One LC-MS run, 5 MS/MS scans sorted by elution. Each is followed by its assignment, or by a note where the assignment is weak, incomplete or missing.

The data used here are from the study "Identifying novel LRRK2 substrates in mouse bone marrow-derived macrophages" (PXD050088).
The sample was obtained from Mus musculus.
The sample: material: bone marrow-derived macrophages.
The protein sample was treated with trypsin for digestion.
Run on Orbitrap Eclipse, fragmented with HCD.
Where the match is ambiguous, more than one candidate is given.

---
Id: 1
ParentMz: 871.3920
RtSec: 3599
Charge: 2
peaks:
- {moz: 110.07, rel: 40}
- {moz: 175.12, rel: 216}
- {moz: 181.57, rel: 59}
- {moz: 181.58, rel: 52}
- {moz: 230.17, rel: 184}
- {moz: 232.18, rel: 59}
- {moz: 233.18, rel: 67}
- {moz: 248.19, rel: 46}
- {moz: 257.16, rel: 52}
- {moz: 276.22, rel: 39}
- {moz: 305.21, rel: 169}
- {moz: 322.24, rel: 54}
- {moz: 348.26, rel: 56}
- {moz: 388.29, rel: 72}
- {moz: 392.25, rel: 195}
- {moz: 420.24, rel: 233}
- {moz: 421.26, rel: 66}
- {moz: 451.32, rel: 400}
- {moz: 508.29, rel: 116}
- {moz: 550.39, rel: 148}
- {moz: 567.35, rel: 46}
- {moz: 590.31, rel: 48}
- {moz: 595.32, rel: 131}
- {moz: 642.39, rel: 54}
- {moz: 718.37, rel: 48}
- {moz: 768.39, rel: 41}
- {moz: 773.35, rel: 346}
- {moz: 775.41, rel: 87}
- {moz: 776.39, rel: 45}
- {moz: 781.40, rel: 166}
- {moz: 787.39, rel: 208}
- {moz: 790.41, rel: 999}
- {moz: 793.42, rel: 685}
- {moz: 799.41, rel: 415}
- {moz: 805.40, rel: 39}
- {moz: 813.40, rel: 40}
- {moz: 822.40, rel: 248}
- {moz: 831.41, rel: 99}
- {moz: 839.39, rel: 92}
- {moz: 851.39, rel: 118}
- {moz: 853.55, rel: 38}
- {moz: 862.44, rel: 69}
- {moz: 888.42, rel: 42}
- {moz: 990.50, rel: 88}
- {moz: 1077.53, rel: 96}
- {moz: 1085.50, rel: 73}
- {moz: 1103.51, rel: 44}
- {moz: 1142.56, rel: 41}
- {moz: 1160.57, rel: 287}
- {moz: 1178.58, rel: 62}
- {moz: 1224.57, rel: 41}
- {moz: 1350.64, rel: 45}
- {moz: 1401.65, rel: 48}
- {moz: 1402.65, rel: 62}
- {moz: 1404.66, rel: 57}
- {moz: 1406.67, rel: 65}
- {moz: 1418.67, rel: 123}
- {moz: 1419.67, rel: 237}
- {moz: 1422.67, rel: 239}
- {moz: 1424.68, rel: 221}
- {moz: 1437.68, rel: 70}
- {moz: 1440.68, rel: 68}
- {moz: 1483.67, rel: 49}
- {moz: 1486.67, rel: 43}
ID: [+304.2071]-DM[+15.9949]SQS[+79.9663]PTSSFVR
Estimated confidence: confident
Explained intensity: 33%
Stretches of unproven order: M2-S5, P6-T7, F10-V11
Labelled peaks:
mz,ion
793.42,y(7)
822.40,precursor-H3PO4++
420.24,b(1)
175.12,y(1)
392.25,a(1)
305.21,whole tag
595.32,y(5)
851.39,b(5)-H3PO4
508.29,y(4)
1077.53,y(10)-H3PO4
839.39,precursor-CH4SO++
990.50,y(9)-H3PO4
775.41,y(7)-H2O
862.44,y(8)-H3PO4
421.26,y(3)
257.16,y(2)-NH3
718.37,b(4)-CH4SO
590.31,b(3)-CH4SO
776.39,y(7)-NH3
1224.57,y(11)-H3PO4

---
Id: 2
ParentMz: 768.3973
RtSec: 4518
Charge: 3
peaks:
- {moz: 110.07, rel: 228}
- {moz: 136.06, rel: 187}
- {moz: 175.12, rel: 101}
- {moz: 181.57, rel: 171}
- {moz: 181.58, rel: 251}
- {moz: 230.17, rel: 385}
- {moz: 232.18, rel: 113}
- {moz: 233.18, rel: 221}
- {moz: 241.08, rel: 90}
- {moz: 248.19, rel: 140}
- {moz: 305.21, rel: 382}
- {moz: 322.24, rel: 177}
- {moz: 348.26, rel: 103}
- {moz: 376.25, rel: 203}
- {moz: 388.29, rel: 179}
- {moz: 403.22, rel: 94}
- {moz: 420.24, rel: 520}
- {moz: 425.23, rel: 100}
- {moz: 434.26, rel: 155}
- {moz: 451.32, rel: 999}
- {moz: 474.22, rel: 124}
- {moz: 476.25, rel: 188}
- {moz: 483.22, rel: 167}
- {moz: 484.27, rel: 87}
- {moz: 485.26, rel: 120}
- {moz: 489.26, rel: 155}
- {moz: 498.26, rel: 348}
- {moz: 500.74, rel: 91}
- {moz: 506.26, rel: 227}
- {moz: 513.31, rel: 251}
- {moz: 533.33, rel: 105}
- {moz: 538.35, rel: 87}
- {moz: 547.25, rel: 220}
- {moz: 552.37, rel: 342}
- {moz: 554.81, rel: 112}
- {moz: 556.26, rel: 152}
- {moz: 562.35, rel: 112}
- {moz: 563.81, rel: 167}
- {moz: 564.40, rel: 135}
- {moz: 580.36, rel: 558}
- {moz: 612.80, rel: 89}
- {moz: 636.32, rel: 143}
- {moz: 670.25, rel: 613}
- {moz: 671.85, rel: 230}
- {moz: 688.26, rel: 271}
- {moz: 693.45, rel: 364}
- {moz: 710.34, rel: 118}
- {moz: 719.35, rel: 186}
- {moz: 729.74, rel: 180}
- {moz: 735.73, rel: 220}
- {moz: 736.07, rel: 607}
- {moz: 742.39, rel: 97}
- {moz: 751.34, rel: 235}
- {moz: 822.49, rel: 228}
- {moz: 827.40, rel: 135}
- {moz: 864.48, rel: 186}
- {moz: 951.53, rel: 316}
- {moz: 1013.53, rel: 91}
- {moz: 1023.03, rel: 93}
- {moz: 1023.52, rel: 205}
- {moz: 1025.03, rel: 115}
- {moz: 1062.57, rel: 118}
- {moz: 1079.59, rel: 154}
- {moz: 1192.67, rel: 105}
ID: [+304.2071]-AHTS[+79.9663]TTQLQEELEK[+304.2071]
Estimated confidence: unlikely
Alternative assignments: [+304.2071]-AHT[+79.9663]STTQLQEELEK[+304.2071] - unlikely; [+304.2071]-AHTST[+79.9663]TQLQEELEK[+304.2071] - unlikely; [+304.2071]-AHTSTT[+79.9663]QLQEELEK[+304.2071] - unlikely
Same sequence; the site is what is uncertain.
Labelled peaks for the first candidate:
mz,ion
451.32,y(1)
580.36,y(2)
305.21,whole tag
693.45,y(3)
951.53,y(5)
513.31,b(2)
110.07,immonium H
822.49,y(4)
547.25,b(7)-H2O++
735.73,precursor-H3PO4+++
376.25,b(1)
563.81,b(8)-H3PO4++
483.22,b(6)-H2O++
1079.59,y(6)
556.26,b(7)++
1062.57,y(6)-NH3
562.35,y(2)-H2O
1192.67,y(7)
348.26,a(1)
1013.53,b(7)-H3PO4
612.80,b(8)++

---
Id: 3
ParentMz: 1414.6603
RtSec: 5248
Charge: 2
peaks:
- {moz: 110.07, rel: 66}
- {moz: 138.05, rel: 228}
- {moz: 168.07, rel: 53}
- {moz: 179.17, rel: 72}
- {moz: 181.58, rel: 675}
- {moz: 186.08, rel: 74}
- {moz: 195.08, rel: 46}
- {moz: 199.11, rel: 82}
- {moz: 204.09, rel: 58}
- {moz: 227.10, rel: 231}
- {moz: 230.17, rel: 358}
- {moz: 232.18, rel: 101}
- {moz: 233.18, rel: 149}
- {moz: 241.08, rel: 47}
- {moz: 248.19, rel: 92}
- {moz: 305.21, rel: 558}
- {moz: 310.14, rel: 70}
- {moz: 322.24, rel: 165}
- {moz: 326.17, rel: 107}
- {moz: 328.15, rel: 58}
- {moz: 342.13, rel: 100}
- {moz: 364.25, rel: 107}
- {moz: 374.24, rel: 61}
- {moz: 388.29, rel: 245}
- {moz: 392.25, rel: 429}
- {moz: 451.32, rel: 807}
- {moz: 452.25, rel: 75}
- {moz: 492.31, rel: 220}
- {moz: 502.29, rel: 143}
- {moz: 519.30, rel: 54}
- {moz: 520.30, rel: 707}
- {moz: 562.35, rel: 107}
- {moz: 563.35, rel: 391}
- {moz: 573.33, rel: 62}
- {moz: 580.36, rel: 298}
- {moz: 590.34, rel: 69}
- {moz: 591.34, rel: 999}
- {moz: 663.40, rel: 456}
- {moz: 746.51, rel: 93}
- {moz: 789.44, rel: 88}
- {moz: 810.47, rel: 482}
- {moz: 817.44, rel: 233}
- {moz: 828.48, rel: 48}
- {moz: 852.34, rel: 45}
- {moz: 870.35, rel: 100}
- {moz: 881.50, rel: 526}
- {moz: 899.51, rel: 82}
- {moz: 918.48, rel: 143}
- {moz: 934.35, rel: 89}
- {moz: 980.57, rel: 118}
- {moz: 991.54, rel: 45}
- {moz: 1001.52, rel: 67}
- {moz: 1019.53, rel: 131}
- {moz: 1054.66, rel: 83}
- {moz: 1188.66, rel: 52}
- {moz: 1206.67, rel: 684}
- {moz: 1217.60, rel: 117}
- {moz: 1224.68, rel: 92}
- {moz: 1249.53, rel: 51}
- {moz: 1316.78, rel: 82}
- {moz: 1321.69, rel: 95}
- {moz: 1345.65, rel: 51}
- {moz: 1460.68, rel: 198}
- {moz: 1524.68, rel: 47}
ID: [+304.2071]-SQAPETTM[+15.9949]DQDPEVAFT[+79.9663]EK[+304.2071]
Estimated confidence: confident
Explained intensity: 72%
Stretches of unproven order: P4-E5, M8-D11, P12-T17
Labelled peaks:
mz,ion
591.34,b(3)
451.32,y(1)
520.30,b(2)
1206.67,y(8)-H3PO4
305.21,whole tag
881.50,y(5)-H3PO4
810.47,y(4)-H3PO4
663.40,y(3)-H3PO4
392.25,b(1)
563.35,a(3)
580.36,y(2)
817.44,b(5)
227.10,PE internal
492.31,a(2)
1460.68,b(11)-CH4SO
918.48,b(6)
502.29,b(2)-H2O
1019.53,b(7)
980.57,y(6)-H3PO4
1217.60,b(9)-CH4SO
326.17,PEV internal
364.25,a(1)
562.35,y(2)-H2O
342.13,DPE internal
1321.69,y(9)-H3PO4
789.44,a(5)
199.11,PE-CO internal
310.14,PET-H2O internal
1001.52,b(7)-H2O
573.33,b(3)-H2O
328.15,PET internal
1345.65,b(10)-CH4SO
1524.68,b(11)
991.54,a(7)

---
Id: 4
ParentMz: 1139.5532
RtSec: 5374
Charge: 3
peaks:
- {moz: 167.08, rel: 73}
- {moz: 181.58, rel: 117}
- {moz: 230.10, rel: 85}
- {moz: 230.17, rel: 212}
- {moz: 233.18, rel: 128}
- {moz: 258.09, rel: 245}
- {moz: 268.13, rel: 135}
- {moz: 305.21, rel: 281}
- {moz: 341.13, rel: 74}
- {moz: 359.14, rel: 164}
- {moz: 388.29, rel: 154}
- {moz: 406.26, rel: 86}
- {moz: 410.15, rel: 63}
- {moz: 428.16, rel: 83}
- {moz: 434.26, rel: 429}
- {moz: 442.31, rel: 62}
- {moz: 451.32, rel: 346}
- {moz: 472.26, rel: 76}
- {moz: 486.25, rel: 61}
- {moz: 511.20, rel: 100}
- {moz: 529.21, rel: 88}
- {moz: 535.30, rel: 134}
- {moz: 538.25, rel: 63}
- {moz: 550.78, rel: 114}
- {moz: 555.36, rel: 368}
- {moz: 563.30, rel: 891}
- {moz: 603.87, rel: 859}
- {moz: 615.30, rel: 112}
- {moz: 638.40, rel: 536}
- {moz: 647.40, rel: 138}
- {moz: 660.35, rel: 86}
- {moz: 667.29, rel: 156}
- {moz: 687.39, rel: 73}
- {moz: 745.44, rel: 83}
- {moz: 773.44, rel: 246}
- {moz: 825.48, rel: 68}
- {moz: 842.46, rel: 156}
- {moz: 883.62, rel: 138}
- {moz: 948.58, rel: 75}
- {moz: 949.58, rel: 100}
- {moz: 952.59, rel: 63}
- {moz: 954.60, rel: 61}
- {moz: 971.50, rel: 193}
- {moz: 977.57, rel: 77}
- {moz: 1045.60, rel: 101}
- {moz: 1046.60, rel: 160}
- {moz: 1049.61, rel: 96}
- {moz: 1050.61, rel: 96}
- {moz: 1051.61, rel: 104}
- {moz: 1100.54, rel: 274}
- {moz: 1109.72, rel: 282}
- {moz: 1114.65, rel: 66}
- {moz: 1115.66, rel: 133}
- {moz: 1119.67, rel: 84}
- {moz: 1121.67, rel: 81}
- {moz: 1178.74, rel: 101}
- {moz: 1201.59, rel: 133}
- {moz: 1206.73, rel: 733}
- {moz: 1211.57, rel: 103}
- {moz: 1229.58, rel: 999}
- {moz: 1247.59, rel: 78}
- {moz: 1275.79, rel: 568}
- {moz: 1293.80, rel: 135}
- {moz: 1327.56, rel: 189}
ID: [+304.2071]-EEPLS[+79.9663]EEEPC[+57.0215]TSTAVPS[+79.9663]PEK[+304.2071]K[+304.2071]
Estimated confidence: confident
Explained intensity: 57%
Stretches of unproven order: S5-E8, P9-V15, P16-S17, P18-E19
Labelled peaks:
mz,ion
1229.58,b(8)-H3PO4
563.30,b(2)
1275.79,y(6)-H3PO4
638.40,y(6)-H3PO4++
434.26,b(1)
555.36,y(4)++
451.32,y(1)
1109.72,y(4)
305.21,whole tag
1100.54,b(7)-H3PO4
773.44,b(4)
258.09,PC[+57.0215] internal
971.50,b(6)-H3PO4
1327.56,b(8)
359.14,PC[+57.0215]T internal
842.46,b(5)-H3PO4
883.62,y(2)
535.30,a(2)
1178.74,y(5)-H3PO4
406.26,a(1)
660.35,b(3)
230.10,PC[+57.0215]-CO internal
745.44,a(4)
341.13,PC[+57.0215]T-H2O internal
687.39,y(6)++
442.31,y(2)++

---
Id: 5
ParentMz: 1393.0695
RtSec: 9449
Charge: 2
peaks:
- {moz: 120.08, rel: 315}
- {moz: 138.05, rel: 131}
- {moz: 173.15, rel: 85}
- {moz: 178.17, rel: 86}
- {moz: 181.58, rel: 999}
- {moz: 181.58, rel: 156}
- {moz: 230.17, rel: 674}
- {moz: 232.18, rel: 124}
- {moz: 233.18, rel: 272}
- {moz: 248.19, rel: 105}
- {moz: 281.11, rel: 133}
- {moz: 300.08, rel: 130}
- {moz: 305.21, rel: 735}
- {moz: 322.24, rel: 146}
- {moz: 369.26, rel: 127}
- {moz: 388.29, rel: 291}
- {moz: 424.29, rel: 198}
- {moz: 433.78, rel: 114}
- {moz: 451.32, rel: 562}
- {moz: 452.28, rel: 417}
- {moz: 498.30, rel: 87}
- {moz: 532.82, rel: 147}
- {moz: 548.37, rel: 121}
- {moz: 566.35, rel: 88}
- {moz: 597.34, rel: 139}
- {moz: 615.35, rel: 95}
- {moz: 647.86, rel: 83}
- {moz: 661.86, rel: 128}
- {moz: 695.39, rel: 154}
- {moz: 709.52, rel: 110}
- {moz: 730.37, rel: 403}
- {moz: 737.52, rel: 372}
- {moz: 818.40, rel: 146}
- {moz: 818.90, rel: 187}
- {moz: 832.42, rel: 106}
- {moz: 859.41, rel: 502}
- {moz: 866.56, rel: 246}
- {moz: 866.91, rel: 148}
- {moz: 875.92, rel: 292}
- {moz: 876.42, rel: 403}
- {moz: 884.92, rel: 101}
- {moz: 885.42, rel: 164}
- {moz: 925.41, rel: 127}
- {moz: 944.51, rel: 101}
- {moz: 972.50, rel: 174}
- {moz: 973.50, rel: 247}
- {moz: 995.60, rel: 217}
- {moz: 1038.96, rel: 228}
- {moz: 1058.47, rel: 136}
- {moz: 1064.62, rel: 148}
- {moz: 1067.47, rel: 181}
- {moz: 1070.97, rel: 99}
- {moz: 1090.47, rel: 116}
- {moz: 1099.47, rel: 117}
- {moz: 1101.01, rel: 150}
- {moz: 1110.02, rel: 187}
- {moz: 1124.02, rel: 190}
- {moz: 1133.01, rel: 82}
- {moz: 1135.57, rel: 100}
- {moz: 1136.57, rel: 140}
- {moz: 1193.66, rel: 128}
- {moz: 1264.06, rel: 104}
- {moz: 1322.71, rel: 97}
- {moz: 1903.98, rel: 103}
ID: [+304.2071]-FYDEIYFDS[+79.9663]DS[+79.9663]EDEDK[+304.2071]
Estimated confidence: probable
Explained intensity: 31%
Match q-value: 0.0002
Stretches of unproven order: F7-D13
Labelled peaks:
mz,ion
305.21,whole tag
451.32,y(1)
859.41,b(4)
452.28,b(1)
730.37,b(3)
120.08,immonium F
424.29,a(1)
972.50,b(5)
695.39,y(3)
1136.57,b(6) M+1
597.34,b(2)-H2O
944.51,a(5)
1135.57,b(6)
615.35,b(2)
566.35,y(2)